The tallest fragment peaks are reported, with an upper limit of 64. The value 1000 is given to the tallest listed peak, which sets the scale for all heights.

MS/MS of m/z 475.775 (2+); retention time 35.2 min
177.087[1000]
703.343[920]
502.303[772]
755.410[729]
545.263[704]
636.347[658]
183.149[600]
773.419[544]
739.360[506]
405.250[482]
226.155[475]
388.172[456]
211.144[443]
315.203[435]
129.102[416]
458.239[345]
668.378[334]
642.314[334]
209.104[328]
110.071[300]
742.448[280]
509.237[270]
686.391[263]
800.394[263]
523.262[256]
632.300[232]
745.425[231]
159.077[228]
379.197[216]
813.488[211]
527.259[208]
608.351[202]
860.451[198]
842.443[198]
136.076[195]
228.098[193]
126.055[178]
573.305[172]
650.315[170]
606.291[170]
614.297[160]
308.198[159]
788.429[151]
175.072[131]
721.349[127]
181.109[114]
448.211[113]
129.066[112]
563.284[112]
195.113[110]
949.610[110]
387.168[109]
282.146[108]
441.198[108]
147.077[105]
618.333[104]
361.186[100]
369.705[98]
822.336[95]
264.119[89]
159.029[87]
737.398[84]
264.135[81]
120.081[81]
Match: HALSNLPKA
Confidence in the match: 99%
Modified residues: none | Molecular formula: C42H71N13O12 | Explained intensity: 16% | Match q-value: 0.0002 | Species: Homo sapiens | Measured neutral mass: 949.535 Da
Marked peaks:
mz,ion
110.071,Imm-H
181.109,a2
209.104,b2
315.203,y3
523.262,b5
608.351,a6
618.333,b6-H2O
636.347,b6
742.448,y7
813.488,y8

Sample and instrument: The sample was prepared from Homo sapiens. Experimental condition: material: primary tumor tissue (colon); clinical group: colorectal adenocarcinoma; extract: HLA class I peptides (W6/32 immunoprecipitation). There was no protease digestion in this experiment. MS instrument: Orbitrap Ascend.